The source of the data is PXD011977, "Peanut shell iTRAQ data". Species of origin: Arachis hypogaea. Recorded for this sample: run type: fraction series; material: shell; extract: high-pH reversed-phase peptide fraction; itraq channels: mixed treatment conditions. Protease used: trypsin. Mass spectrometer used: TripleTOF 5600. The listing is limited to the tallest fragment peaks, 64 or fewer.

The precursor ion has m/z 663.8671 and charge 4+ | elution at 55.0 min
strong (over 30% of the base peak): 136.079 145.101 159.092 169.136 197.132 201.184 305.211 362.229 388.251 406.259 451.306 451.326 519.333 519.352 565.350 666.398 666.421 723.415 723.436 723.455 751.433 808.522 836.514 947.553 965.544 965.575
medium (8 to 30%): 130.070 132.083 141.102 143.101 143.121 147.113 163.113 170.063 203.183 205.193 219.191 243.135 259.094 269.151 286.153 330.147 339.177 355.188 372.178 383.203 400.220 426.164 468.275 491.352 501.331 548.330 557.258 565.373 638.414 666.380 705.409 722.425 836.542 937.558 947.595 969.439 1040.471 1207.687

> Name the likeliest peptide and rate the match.
(itraq8)-TLFGIEIEAADGLAPVWNK(itraq8) (high, 99%)

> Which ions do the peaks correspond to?
mz,ion
723.415,y11^2+
965.544,y15^2+
723.436,b4
965.575,b6
751.433,y3
565.350,y2
159.092,imm. W
836.514,b5
406.259,b1
666.421,b3
451.326,y1
947.553,y5
305.211,cleaved tag
808.522,a5
519.352,b2
243.135,int(IE)
501.331,b2-H2O
638.414,a3
491.352,a2
548.330,y2-NH3
286.153,int(VW)
1207.687,b8
372.178,int(EIE)

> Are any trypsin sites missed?
No missed cleavages.

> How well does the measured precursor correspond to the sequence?
Theoretical m/z = 663.8769, thus error = -14.7 ppm.